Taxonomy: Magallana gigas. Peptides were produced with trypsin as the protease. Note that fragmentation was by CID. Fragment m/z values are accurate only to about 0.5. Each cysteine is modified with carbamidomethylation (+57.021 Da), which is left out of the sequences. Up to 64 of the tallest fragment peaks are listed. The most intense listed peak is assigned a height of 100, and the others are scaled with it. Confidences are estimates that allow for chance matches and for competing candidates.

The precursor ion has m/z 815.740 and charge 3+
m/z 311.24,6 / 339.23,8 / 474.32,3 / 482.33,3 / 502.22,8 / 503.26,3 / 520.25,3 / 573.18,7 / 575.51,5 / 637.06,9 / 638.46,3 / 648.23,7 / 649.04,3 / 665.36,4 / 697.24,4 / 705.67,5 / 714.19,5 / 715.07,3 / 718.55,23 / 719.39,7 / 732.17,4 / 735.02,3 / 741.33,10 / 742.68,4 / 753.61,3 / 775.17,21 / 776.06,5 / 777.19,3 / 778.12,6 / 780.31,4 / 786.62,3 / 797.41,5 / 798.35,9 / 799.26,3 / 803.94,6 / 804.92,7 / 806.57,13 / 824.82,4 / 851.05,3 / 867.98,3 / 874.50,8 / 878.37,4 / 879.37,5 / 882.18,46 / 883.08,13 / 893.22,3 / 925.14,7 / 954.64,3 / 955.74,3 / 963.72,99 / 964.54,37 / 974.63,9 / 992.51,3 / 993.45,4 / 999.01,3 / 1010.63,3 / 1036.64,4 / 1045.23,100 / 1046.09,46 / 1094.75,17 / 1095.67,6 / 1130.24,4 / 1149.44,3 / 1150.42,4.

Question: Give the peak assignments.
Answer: {"874.50": "y8", "637.06": "y11²⁺ +QNR", "718.55": "y12²⁺ +Y", "775.17": "y13²⁺ +I", "882.18": "y15²⁺ +DV", "963.72": "y16²⁺ +Y", "1045.23": "y17²⁺ +Y", "1094.75": "y18²⁺ +V", "1130.24": "y19²⁺ +A", "520.25": "b5", "798.35": "b7 +YD", "1010.63": "b9 +VI", "786.62": "b13²⁺", "502.22": "b5-H2O", "665.36": "b6-H2O", "780.31": "b7-H2O", "879.37": "b8-H2O", "992.51": "b9-H2O", "503.26": "b5-H2O isotope", "799.26": "b7 isotope"}

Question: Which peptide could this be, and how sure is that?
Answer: EGAVYYDVIYQNRPTMPLTSK
Estimated confidence: 99%

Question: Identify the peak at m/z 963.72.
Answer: That's y16²⁺ at m/z 963.72, in other words the last 16 residues (YDVIYQNRPTMPLTSK), charge 2+.

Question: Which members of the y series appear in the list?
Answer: y8, y11, y12, y13, y15, y16, y17, y18 and y19.